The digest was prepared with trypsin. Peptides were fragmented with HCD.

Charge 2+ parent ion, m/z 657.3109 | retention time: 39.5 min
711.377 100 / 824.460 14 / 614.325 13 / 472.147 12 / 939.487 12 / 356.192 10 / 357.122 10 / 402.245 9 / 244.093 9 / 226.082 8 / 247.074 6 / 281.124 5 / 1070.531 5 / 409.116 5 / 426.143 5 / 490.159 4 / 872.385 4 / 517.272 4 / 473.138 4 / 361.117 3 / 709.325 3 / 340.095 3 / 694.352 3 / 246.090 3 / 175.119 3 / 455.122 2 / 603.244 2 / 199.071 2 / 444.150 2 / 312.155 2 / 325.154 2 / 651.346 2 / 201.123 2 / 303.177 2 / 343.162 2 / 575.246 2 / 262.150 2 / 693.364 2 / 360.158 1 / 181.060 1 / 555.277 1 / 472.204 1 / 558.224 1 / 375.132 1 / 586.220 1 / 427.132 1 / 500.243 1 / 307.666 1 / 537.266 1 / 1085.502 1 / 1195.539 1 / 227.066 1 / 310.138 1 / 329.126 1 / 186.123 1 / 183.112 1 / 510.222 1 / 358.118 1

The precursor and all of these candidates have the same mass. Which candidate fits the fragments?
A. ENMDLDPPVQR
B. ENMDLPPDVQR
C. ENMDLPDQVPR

ENMDLPPDVQR, choice B.

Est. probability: 99%
Assignments: 175.119: y1; 226.082: b2-H2O; 227.066: b2-NH3; 244.093: b2; 246.090: internal-NM; 247.074: internal-MD; 303.177: y2; 307.666: y5++; 310.138: internal-PPD; 312.155: internal-PDV; 343.162: internal-DVQ; 356.192: y6++; 357.122: b3-H2O; 360.158: internal-MDL; 361.117: internal-NMD; 375.132: b3; 402.245: y3; 472.147: b4-H2O; 490.159: b4; 500.243: y4-NH3; 517.272: y4; 537.266: internal-PPDVQ; 575.246: a5; 586.220: b5-NH3; 603.244: b5; 614.325: y5; 693.364: y6-H2O; 694.352: y6-NH3; 711.377: y6; 824.460: y7; 939.487: y8; 1070.531: y9